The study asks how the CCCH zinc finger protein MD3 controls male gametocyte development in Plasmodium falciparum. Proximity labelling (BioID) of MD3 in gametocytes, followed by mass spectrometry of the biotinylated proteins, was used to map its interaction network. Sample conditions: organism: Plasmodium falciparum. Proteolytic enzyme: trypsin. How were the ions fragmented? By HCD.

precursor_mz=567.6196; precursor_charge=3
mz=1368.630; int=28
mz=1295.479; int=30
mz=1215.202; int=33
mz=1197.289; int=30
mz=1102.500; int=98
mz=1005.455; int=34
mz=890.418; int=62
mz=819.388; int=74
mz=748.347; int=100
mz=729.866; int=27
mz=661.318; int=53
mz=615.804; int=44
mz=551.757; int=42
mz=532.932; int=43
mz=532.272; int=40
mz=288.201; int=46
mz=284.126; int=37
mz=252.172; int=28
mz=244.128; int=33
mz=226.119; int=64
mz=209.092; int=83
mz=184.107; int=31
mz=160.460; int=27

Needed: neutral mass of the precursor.
1699.837 Da, from (m/z − 1.00728) × 3.

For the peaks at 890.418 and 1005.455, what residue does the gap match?
The gap amounts to 115.037; the matching residue is aspartate (D) at residue mass 115.027.

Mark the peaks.
288.201 y2, 532.272 y4, 661.318 y5, 748.347 y6, 819.388 y7, 890.418 y8, 1005.455 y9, 1102.500 y10, 551.757 y10^2, 615.804 y11^2, 729.866 y13^2, 226.119 b2-NH3, 244.128 DK internal, 284.126 PDA internal

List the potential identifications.
NKIDKPDAASEDELR
Probability correct: 0.99